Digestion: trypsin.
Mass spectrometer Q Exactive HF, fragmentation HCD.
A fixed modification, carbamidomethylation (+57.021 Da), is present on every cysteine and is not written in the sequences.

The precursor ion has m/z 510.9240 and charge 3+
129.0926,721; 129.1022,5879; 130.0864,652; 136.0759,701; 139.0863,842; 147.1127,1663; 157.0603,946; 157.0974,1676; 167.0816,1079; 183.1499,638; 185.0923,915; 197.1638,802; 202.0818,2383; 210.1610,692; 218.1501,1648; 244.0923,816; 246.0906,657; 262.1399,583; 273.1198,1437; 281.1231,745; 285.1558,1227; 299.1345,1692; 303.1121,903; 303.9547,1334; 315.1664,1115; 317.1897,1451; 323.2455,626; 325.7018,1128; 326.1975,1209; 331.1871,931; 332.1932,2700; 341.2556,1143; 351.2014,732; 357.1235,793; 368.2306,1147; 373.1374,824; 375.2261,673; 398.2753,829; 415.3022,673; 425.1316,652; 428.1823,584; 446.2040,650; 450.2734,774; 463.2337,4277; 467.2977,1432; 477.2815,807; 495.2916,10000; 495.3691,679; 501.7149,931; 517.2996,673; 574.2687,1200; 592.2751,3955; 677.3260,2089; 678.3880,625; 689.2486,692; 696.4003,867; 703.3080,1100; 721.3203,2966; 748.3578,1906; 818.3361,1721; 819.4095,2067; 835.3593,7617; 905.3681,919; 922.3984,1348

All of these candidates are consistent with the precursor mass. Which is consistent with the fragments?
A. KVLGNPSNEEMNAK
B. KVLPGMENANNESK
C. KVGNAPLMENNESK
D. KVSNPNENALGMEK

KVLGNPSNEEMNAK, choice A.

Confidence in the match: 0.99
Fragment assignments: y1 147.1127; y2 218.1501; y3 332.1932; y4 463.2337; y5 592.2751; y6 721.3203; y7 835.3593; y8 922.3984; b3 341.2556; b4 398.2753; b7 696.4003; y1-18 129.1022; y1-17 130.0864; y3-17 315.1664; y4-17 446.2040; y5-18 574.2687; y6-18 703.3080; y7-17 818.3361; y8-17 905.3681; y9-17^2 501.7149; b2-18 210.1610; b3-18 323.2455; b5-17 495.2916; b7-18 678.3880; internal PS-28 157.0974; internal PS-18 167.0816; internal PS 185.0923; internal SN 202.0818; internal NE 244.0923; internal MN 246.0906; internal NPS-18 281.1231; internal LGN 285.1558; internal NPS 299.1345; internal NEE 373.1374